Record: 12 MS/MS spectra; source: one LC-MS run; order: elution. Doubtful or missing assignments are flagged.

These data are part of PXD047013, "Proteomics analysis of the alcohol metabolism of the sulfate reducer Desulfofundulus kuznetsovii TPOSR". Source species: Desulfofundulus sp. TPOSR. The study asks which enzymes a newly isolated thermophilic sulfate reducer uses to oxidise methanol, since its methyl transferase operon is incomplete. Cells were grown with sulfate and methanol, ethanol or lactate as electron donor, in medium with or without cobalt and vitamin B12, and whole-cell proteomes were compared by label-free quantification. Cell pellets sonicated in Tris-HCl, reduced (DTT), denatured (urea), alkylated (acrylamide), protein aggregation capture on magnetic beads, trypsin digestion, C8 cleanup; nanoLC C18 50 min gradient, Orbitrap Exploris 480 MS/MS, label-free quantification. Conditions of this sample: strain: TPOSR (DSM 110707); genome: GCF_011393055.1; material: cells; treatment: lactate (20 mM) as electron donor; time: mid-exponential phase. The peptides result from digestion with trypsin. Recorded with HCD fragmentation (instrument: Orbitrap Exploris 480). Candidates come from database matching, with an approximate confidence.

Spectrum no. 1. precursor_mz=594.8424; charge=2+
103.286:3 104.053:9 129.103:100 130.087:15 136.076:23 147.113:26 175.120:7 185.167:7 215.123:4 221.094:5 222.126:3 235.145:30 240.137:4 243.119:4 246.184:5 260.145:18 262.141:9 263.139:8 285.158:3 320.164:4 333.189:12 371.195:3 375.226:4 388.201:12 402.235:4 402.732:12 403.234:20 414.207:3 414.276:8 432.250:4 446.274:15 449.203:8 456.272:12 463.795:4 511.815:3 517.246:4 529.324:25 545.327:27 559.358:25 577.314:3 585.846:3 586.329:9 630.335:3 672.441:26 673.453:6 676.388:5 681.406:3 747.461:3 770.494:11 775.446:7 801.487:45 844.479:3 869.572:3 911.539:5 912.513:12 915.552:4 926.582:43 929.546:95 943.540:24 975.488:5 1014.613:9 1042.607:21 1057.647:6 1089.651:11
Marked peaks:
* 175.120 = y1
* 333.189 = y3
* 446.274 = y4
* 559.358 = y5
* 672.441 = y6
* 801.487 = y7
* 929.546 = y8
* 1057.647 = y9
* 529.324 = y9^2+
* 260.145 = b2
* 388.201 = b3
* 517.246 = b4
* 630.335 = b5
* 911.539 = y8-H2O
* 912.513 = y8-NH3
* 456.272 = y8-H2O^2+
* 243.119 = b2-NH3
* 585.846 = precursor-H2O^2+
* 586.329 = precursor-NH3^2+
* 371.195 = internal QEI
* 104.053 = immonium M
Ranked matches:
* MKQEIIIGTR (high, 99%)
Monoisotopic mass: 1187.6696 Da
Probable second peptide in the scan: VYGVTRVPAVK (2+), giving y1 147.113, y2 246.184, b2 263.139, b3 320.164, y4 414.276, y7 770.494, b7 775.446, y9 926.582, b9 943.540, b10 1042.607, y10 1089.651

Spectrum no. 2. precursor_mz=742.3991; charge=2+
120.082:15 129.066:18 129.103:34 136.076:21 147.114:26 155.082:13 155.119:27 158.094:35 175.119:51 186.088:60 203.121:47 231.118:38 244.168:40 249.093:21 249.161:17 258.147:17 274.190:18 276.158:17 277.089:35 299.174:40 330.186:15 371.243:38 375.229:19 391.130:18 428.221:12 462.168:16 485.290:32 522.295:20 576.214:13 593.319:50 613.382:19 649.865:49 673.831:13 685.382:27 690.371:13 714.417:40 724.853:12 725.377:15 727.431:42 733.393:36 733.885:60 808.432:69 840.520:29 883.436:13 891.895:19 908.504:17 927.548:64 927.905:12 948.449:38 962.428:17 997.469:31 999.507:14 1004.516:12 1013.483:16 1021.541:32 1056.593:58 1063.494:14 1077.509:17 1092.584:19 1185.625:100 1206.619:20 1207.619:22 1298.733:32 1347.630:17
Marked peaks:
* 175.119 = y1
* 274.190 = y2
* 371.243 = y3
* 485.290 = y4
* 613.382 = y5
* 727.431 = y6
* 840.520 = y7
* 927.548 = y8
* 1056.593 = y9
* 1185.625 = y10
* 593.319 = y10^2+
* 1298.733 = y11
* 649.865 = y11^2+
* 685.382 = y12^2+
* 186.088 = b2
* 299.174 = b3
* 428.221 = b4
* 999.507 = b9
* 158.094 = a2
* 733.393 = precursor-H2O^2+
* 733.885 = precursor-NH3^2+
Ranked matches:
* NALEESLNKNPVR (high, 99%)
Monoisotopic mass: 1482.7791 Da

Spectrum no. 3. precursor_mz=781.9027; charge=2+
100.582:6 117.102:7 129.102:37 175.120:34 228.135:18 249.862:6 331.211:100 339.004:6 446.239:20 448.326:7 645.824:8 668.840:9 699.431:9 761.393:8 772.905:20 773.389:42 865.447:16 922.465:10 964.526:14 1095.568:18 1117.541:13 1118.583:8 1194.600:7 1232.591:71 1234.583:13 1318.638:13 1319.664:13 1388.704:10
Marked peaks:
* 175.120 = y1
* 331.211 = y3
* 446.239 = y4
* 922.465 = y8
* 228.135 = b2
* 1232.591 = b11
* 1388.704 = b13
* 1318.638 = y12-NH3
* 772.905 = precursor-H2O^2+
* 773.389 = precursor-NH3^2+
Ranked matches:
* VQAGERLSFEDGVR (fairly high, 90%)
Monoisotopic mass: 1561.7849 Da

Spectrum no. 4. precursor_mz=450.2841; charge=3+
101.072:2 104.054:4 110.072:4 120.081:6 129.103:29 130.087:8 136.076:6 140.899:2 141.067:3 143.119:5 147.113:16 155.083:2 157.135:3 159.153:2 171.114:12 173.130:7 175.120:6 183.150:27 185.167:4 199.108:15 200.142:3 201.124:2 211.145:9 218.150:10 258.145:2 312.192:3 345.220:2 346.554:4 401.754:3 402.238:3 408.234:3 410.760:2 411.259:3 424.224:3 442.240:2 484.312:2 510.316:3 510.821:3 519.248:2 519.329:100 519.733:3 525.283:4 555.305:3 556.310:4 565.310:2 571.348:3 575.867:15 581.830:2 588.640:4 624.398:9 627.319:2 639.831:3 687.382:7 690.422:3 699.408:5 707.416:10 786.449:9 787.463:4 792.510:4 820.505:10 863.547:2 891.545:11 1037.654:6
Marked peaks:
* 147.113 = y1
* 218.150 = y2
* 1037.654 = y10
* 519.329 = y10^2+
* 346.554 = y10^3+
* 575.867 = y11^2+
* 624.398 = y12^2+
* 199.108 = b2
* 312.192 = b3
* 129.103 = y1-H2O
* 130.087 = y1-NH3
* 200.142 = y2-H2O
* 201.124 = y2-NH3
* 510.316 = y10-H2O^2+
* 510.821 = y10-NH3^2+
* 171.114 = a2
* 183.150 = internal PI-CO
* 211.145 = internal PI
Ranked matches:
* TPIPARPALTLAK (fairly high, 90%)
Monoisotopic mass: 1347.8238 Da

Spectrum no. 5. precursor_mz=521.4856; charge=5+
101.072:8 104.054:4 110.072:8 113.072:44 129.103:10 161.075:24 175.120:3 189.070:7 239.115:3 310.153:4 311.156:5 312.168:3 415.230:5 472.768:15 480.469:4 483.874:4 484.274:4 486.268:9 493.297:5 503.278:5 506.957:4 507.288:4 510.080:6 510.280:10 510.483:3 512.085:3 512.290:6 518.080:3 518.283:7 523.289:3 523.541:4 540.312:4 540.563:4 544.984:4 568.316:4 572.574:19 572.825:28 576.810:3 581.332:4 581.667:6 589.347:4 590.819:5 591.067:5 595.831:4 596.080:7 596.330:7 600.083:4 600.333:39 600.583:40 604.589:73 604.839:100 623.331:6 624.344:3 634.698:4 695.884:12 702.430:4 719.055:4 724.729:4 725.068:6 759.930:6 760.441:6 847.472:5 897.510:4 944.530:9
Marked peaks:
* 415.230 = y5
* 486.268 = y6
* 623.331 = y7
* 312.168 = y7^2+
* 695.884 = y13^2+
* 759.930 = y14^2+
* 506.957 = y14^3+
* 483.874 = y21^5+
* 510.080 = y22^5+
* 189.070 = b2
* 129.103 = y1-H2O
* 161.075 = a2
* 518.080 = precursor-NH3^5+
* 101.072 = immonium Q
* 104.054 = immonium M
* 110.072 = immonium H
* 507.288 = y14^3+ isotope
* 510.280 = y22^5+ isotope
* 510.483 = y22^5+ 2nd isotope
* 518.283 = precursor-NH3^5+ isotope
Ranked matches:
* GMQERLEQLKQLREQIHAGGGPK (fairly high, 90%)
Monoisotopic mass: 2602.3762 Da

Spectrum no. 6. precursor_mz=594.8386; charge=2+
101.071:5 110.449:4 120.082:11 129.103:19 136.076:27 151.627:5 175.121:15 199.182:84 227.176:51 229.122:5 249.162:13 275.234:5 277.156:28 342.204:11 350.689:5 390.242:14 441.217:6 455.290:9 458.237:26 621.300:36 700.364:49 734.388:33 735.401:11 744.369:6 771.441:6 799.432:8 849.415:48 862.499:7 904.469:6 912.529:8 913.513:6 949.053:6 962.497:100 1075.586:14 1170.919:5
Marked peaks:
* 175.121 = y1
* 458.237 = y4
* 621.300 = y5
* 734.388 = y6
* 849.415 = y7
* 962.497 = y8
* 1075.586 = y9
* 227.176 = b2
* 455.290 = b4
* 441.217 = y4-NH3
* 199.182 = a2
* 229.122 = internal LD
* 249.162 = internal LY-CO
* 277.156 = internal LY
* 342.204 = internal ILD
* 136.076 = immonium Y
Ranked matches:
* IILDLYGPER (high, 99%)
Monoisotopic mass: 1187.6550 Da

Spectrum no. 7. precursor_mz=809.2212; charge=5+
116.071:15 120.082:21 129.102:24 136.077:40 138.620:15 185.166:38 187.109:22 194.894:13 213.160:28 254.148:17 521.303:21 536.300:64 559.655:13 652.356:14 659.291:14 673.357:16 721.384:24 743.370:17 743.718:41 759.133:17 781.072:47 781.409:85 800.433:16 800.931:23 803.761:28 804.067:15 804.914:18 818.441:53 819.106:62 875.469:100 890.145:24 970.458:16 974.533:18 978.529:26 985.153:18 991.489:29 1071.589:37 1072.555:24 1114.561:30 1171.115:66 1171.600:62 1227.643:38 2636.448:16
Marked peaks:
* 521.303 = y5
* 721.384 = y7
* 818.441 = y8
* 875.469 = y9
* 974.533 = y10
* 1071.589 = y11
* 536.300 = y11^2+
* 213.160 = b2
* 1114.561 = b19^2+
* 743.370 = b19^3+
* 1171.115 = b20^2+
* 781.072 = b20^3+
* 1227.643 = b21^2+
* 890.145 = b23^3+
* 129.102 = y1-H2O
* 187.109 = y2-NH3
* 800.433 = y8-H2O
* 185.166 = a2
* 120.082 = immonium F
* 136.077 = immonium Y
* 781.409 = b20^3+ isotope
Ranked matches:
* VIVDDGIKHVKENRNTYDMIIVDSTDPVGPAEGLFGK (fairly high, 90%)
Monoisotopic mass: 4041.0517 Da

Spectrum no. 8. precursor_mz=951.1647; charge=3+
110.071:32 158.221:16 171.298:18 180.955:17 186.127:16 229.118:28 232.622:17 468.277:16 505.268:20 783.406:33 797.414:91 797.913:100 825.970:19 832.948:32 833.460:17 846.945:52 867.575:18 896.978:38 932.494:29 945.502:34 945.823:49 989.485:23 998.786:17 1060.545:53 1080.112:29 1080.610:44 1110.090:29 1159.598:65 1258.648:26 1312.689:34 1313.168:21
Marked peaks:
* 505.268 = y5
* 989.485 = y9
* 1060.545 = y10
* 1159.598 = y11
* 1258.648 = y12
* 783.406 = y15^2+
* 896.978 = y18^2+
* 1080.112 = y21^2+
* 229.118 = b2
* 797.414 = b15^2+
* 846.945 = b16^2+
* 110.071 = immonium H
* 797.913 = b15^2+ isotope
* 1080.610 = y21^2+ isotope
Ranked matches:
* VEDSFDPIRLGGIGHVVAQQVEEATGK (fairly high, 90%)
Monoisotopic mass: 2850.4512 Da

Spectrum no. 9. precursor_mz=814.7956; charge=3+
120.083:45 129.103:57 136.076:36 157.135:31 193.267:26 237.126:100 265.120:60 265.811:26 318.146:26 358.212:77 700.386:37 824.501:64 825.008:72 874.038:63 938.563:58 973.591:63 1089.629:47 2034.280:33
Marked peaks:
* 358.212 = y3
* 824.501 = y15^2+
* 874.038 = y16^2+
* 973.591 = y18^2+
* 1089.629 = y20^2+
* 265.120 = b2
* 129.103 = y1-H2O
* 237.126 = a2
* 136.076 = immonium Y
* 825.008 = y15^2+ isotope
Ranked matches:
* TYTMAQVIQAVQRPTLVLAPNK (low, 60%)
* none of these (low, 40%)

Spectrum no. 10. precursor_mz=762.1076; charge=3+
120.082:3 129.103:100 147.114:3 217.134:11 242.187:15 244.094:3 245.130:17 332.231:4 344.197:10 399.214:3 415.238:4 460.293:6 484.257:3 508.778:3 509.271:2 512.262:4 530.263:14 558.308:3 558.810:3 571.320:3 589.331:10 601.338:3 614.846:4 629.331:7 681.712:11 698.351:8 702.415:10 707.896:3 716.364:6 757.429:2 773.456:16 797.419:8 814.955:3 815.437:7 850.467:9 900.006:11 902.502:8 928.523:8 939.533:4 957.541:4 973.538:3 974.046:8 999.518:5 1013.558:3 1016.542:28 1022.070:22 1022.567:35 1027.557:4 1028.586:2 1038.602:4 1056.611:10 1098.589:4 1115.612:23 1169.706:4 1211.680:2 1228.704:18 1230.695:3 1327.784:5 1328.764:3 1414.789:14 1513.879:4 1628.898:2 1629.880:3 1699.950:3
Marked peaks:
* 147.114 = y1
* 332.231 = y3
* 460.293 = y4
* 589.331 = y5
* 702.415 = y6
* 773.456 = y7
* 902.502 = y8
* 1016.542 = y9
* 508.778 = y9^2+
* 1115.612 = y10
* 558.308 = y10^2+
* 1228.704 = y11
* 614.846 = y11^2+
* 1327.784 = y12
* 1414.789 = y13
* 707.896 = y13^2+
* 1513.879 = y14
* 757.429 = y14^2+
* 1628.898 = y15
* 814.955 = y15^2+
* 1699.950 = y16
* 850.467 = y16^2+
* 900.006 = y17^2+
* 973.538 = y18^2+
* 1022.070 = y19^2+
* 681.712 = y19^3+
* 242.187 = b2
* 957.541 = b9
* 1056.611 = b10
* 1169.706 = b11
* 129.103 = y1-H2O
* 571.320 = y5-H2O
* 999.518 = y9-NH3
* 1098.589 = y10-NH3
* 1211.680 = y11-NH3
* 1013.558 = y19-NH3^2+
* 939.533 = b9-H2O
* 1038.602 = b10-H2O
* 217.134 = internal PF-CO
* 244.094 = internal NE
* 245.130 = internal PF
* 344.197 = internal PFV
* 415.238 = internal PFVA
* 530.263 = internal PFVAD
* 629.331 = internal PFVADV
* 120.082 = immonium F
* 558.810 = y10^2+ isotope
* 1022.567 = y19^2+ isotope
Ranked matches:
* LKPFVADVSVIVNEAIEQGKK (high, 99%)
Monoisotopic mass: 2283.2838 Da

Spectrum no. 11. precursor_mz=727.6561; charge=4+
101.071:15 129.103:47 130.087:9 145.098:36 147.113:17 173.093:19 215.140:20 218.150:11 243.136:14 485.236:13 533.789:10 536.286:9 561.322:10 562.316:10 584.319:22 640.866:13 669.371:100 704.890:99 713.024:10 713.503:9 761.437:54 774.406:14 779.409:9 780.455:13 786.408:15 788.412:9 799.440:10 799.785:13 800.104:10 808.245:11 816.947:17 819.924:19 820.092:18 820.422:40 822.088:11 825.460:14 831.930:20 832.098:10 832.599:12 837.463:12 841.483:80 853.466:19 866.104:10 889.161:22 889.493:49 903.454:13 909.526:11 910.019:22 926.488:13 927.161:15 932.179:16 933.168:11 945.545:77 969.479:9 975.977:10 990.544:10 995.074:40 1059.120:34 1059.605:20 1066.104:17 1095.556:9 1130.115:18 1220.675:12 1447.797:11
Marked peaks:
* 147.113 = y1
* 713.503 = y6
* 841.483 = y15^2+
* 561.322 = y15^3+
* 1130.115 = y20^2+
* 799.440 = y21^3+
* 889.161 = y24^3+
* 932.179 = y25^3+
* 243.136 = b2
* 129.103 = y1-H2O
* 130.087 = y1-NH3
* 1095.556 = b10-H2O
* 215.140 = a2
* 889.493 = y24^3+ isotope
Ranked matches:
* IEGVLHEFSTIPGVREDVTDIILNLK (fairly high, 90%)
Monoisotopic mass: 2906.5753 Da

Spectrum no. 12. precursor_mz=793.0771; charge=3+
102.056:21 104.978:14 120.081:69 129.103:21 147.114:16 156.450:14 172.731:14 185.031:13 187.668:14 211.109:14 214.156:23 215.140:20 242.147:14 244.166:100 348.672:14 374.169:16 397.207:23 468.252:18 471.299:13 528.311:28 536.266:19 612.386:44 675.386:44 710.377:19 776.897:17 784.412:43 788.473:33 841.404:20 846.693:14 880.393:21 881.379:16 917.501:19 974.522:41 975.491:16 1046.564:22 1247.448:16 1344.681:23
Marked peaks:
* 147.114 = y1
* 244.166 = y2
* 471.299 = y5
* 528.311 = y6
* 675.386 = y7
* 788.473 = y8
* 917.501 = y9
* 1046.564 = y10
* 710.377 = b7
* 129.103 = y1-H2O
* 776.897 = y14-H2O^2+
* 215.140 = a2
* 468.252 = internal PLADA
* 102.056 = immonium E
* 120.081 = immonium F
Ranked matches:
* LEPLADAPFEFTEEIFGGAVPK (fairly high, 90%)
Monoisotopic mass: 2376.1889 Da